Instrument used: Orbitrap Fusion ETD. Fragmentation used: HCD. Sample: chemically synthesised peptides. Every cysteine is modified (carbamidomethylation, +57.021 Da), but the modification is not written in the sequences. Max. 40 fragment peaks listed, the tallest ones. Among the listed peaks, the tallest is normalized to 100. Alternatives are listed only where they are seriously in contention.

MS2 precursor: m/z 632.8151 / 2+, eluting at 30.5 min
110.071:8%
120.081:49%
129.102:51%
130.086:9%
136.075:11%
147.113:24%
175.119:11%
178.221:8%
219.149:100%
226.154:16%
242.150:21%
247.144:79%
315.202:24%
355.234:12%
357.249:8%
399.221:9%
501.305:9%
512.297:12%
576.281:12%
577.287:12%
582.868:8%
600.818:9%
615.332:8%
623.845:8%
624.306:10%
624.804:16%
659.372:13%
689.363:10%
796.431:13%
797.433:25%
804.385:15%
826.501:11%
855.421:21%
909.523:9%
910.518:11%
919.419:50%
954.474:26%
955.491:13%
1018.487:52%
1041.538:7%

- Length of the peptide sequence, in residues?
  11 residues.

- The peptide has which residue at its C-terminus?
  K, that is, lysine.

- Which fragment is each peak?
  * 219.149 = a2+
* 247.144 = b2+
* 1018.487 = y9+
* 129.102 = y1-H2O+
* 919.419 = y8+
* 120.081 = imm(F)
* 147.113 = y1+
* 315.202 = y3+
* 855.421 = y8-CH4SO+
* 804.385 = y7+
* 624.306 = precursor-NH3++
* 130.086 = y1-NH3+
* 600.818 = precursor-CH4SO++

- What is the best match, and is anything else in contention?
  VFVDDLNM[Oxidation]PAK (0.99)

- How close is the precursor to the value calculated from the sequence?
  We calculate m/z 632.8157, so the error is -1.0 ppm.

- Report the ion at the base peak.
  m/z 219.149, ion a2+, the first 2 residues (VF), charge 1+, minus CO.